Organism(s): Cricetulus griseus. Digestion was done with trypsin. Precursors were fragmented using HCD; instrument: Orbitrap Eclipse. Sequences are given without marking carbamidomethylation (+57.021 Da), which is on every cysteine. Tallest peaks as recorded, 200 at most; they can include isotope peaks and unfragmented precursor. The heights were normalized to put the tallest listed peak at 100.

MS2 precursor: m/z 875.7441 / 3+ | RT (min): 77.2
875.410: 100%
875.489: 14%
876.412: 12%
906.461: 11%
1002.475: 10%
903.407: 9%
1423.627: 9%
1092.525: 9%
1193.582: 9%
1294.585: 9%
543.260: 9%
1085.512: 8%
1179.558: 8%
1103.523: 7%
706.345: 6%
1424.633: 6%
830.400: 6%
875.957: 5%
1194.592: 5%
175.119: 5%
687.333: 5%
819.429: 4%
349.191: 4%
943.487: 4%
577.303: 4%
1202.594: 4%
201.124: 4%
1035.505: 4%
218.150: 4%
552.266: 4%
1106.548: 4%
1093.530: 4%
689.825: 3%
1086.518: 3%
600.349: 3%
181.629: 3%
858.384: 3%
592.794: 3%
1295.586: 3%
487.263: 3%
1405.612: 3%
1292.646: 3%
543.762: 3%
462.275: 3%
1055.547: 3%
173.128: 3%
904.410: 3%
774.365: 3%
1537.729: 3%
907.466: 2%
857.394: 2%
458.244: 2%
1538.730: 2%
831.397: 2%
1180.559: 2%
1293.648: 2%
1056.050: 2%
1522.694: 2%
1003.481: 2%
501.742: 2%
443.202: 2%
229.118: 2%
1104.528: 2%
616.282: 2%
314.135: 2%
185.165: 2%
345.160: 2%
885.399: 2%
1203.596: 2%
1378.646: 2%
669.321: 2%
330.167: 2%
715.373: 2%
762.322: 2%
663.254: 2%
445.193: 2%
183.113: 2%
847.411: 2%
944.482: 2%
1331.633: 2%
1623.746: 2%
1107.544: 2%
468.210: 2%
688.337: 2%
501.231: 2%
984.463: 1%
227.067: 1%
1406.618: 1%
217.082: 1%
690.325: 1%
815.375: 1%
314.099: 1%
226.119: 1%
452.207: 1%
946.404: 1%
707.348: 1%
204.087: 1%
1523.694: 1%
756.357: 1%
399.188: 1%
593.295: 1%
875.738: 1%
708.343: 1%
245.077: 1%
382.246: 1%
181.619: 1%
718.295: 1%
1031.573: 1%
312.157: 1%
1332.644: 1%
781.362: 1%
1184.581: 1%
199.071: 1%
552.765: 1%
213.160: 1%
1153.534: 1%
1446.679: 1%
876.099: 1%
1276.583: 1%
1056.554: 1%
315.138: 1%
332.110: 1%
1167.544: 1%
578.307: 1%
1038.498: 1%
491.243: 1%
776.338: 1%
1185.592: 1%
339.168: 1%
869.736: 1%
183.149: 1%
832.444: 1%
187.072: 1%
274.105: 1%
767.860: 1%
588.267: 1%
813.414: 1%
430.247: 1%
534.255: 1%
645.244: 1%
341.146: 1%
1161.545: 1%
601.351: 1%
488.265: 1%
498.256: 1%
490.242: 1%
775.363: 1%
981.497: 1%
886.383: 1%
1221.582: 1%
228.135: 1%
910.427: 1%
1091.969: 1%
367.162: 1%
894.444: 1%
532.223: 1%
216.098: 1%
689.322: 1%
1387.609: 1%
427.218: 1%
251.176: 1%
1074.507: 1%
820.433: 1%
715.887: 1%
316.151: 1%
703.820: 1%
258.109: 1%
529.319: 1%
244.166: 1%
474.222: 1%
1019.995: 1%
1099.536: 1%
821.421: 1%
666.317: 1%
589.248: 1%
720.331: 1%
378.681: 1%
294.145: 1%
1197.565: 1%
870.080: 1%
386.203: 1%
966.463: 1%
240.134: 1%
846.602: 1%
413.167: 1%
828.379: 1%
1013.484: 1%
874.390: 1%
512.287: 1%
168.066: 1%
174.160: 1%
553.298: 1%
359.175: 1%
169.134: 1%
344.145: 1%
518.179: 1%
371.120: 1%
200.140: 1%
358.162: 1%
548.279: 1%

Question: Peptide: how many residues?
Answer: Its length is 24 residues.

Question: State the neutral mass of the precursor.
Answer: Taking the proton mass 1.00728 off the m/z and then multiplying by 3 gives 2624.210 Da.

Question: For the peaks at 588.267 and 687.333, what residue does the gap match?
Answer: Between the peaks lies a gap of 99.066, matching valine (V), for which the residue mass is 99.068.

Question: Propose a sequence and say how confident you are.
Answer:
- KQEDSVSEVTVEDSGESLEDLMAK (prob. 99%)

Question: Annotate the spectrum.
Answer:
m/z 218.150: y2
m/z 349.191: y3
m/z 462.275: y4
m/z 577.303: y5
m/z 706.345: y6
m/z 819.429: y7
m/z 906.461: y8
m/z 1035.505: y9
m/z 1092.525: y10
m/z 1179.558: y11
m/z 1294.585: y12
m/z 1423.627: y13
m/z 1522.694: y14
m/z 1623.746: y15
m/z 386.203: b3
m/z 501.231: b4
m/z 588.267: b5
m/z 687.333: b6
m/z 774.365: b7
m/z 903.407: b8
m/z 452.207: b8++
m/z 1002.475: b9
m/z 501.742: b9++
m/z 1103.523: b10
m/z 552.266: b10++
m/z 1202.594: b11
m/z 1331.633: b12
m/z 666.317: b12++
m/z 200.140: y2-H2O
m/z 201.124: y2-NH3
m/z 689.322: y6-NH3
m/z 345.160: y6-NH3++
m/z 1074.507: y10-H2O
m/z 1161.545: y11-H2O
m/z 1276.583: y12-H2O
m/z 1405.612: y13-H2O
m/z 240.134: b2-NH3
m/z 669.321: b6-H2O
m/z 756.357: b7-H2O
m/z 378.681: b7-H2O++
m/z 885.399: b8-H2O
m/z 886.383: b8-NH3
m/z 443.202: b8-H2O++
m/z 984.463: b9-H2O
m/z 1085.512: b10-H2O
m/z 543.260: b10-H2O++
m/z 1184.581: b11-H2O
m/z 592.794: b11-H2O++
m/z 875.410: a8
m/z 869.736: parent-H2O+++
m/z 875.738: parent+++
m/z 187.072: int GE
m/z 199.071: int SE-H2O
m/z 217.082: int SE
m/z 227.067: int ED-H2O
m/z 229.118: int EV
m/z 245.077: int ED
m/z 258.109: int QE
m/z 274.105: int SGE
m/z 312.157: int EVT-H2O
m/z 314.099: int EDS-H2O
m/z 316.151: int VSE
m/z 330.167: int EVT
m/z 332.110: int EDS
m/z 344.145: int VED
m/z 358.162: int LED
m/z 445.193: int TVED
m/z 543.762: b10-H2O++ iso1
m/z 552.765: b10++ iso1
m/z 578.307: y5 iso1
m/z 593.295: b11-H2O++ iso1
m/z 688.337: b6 iso1
m/z 707.348: y6 iso1
m/z 775.363: b7 iso1
m/z 820.433: y7 iso1
m/z 904.410: b8 iso1
m/z 907.466: y8 iso1
m/z 1003.481: b9 iso1
m/z 1086.518: b10-H2O iso1
m/z 1093.530: y10 iso1
m/z 1104.528: b10 iso1
m/z 1180.559: y11 iso1
m/z 1185.592: b11-H2O iso1
m/z 1203.596: b11 iso1
m/z 1295.586: y12 iso1
m/z 1332.644: b12 iso1
m/z 1406.618: y13-H2O iso1
m/z 1424.633: y13 iso1
m/z 1523.694: y14 iso1

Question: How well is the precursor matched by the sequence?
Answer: Referenced to the computed m/z of 875.7410, the error is +3.6 ppm.